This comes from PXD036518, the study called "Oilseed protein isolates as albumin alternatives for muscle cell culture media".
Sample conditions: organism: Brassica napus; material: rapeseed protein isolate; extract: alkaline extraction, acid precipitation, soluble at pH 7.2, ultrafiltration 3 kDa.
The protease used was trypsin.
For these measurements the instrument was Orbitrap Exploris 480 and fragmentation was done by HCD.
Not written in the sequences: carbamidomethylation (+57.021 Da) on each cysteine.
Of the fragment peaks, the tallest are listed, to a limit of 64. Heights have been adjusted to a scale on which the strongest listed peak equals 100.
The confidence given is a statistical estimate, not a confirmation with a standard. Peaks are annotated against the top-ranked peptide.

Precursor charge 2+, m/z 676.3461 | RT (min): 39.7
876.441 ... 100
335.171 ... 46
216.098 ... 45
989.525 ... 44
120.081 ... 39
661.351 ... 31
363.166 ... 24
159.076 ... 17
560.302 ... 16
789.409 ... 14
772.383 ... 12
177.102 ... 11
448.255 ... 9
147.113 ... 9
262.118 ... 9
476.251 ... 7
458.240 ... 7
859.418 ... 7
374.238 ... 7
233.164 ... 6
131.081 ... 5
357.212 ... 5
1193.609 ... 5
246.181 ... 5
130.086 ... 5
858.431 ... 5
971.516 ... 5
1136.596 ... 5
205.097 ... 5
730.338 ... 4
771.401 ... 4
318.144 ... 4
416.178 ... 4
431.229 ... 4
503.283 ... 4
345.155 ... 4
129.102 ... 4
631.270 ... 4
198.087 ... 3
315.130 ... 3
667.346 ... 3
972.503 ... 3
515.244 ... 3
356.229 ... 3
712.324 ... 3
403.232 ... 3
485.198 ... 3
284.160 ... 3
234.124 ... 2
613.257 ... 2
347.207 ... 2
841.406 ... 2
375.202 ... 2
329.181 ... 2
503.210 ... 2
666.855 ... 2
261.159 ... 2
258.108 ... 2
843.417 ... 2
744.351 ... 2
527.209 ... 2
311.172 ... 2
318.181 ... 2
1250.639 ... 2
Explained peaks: y1 = 147.113 | y2 = 246.181 | y3 = 374.238 | y4 = 503.283 | y5 = 560.302 | y6 = 661.351 | y7 = 789.409 | y8 = 876.441 | y9 = 989.525 | y10 = 1136.596 | y11 = 1193.609 | y12 = 1250.639 | b2 = 159.076 | b3 = 216.098 | b4 = 363.166 | b5 = 476.251 | y1-H2O = 129.102 | y1-NH3 = 130.086 | y3-H2O = 356.229 | y3-NH3 = 357.212 | y7-H2O = 771.401 | y7-NH3 = 772.383 | y8-H2O = 858.431 | y8-NH3 = 859.418 | y9-H2O = 971.516 | y9-NH3 = 972.503 | b3-H2O = 198.087 | b4-H2O = 345.155 | b5-H2O = 458.240 | a2 = 131.081 | a4 = 335.171 | a5 = 448.255 | precursor-H2O²⁺ = 667.346 | int GF-CO = 177.102 | int GF = 205.097 | int FL-CO = 233.164 | int EQ = 258.108 | int FL = 261.159 | int GGF = 262.118 | int LSQ-H2O = 311.172 | int GEQ = 315.130 | int GFL = 318.181 | int LSQ = 329.181 | int GGFL = 375.202 | int QTGE = 416.178 | immonium F = 120.081
Ranking:
1) TGGFLSQTGEQVK (very high, 99%)
Error: -0.2 ppm
Share of listed intensity explained: 92%
Backbone bonds with an ion: 12 of 12
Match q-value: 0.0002
Order not shown by the fragments: none